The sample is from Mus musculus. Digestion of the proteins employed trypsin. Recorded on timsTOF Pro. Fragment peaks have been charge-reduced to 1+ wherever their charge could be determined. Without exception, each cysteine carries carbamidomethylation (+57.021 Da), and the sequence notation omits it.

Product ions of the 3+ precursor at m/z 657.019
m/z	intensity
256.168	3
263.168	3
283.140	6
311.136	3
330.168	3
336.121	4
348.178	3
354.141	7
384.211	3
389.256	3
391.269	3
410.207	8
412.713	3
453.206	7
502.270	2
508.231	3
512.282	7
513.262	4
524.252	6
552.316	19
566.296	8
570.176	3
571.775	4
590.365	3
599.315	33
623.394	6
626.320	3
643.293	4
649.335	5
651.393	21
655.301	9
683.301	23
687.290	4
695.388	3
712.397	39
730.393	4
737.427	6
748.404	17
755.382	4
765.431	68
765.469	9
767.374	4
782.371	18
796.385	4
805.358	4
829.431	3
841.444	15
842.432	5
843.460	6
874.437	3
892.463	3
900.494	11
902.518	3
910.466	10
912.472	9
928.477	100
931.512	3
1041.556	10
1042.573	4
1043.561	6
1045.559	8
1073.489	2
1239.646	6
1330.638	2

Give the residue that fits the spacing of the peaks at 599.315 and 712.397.
The gap comes to 113.082. The residue that fits is leucine or isoleucine (L/I), residue mass 113.084.

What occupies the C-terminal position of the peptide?
The residue is lysine (K).

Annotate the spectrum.
512.282 = y4, 599.315 = y5 +S, 712.397 = y6 +L, 841.444 = y7 +E, 389.256 = b3 +KIF, 552.316 = b4 +Y, 651.393 = b5 +V, 765.431 = b6 +N, 928.477 = b7 +Y, 1041.556 = b8 +L, 412.713 = y7-NH3 2+, 912.472 = y15-NH3 2+, 748.404 = b6-NH3, 910.466 = b7-H2O, 1239.646 = b10-H2O, 623.394 = a5, 900.494 = a7, 330.168 = int. LSE, 354.141 = int. SEH, 410.207 = int. FYV, 453.206 = int. SEHV, 524.252 = int. FYVN

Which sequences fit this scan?
KIFYVNYLSELSEHVK (0.99)

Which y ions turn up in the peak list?
y4, y5, y6 and y7.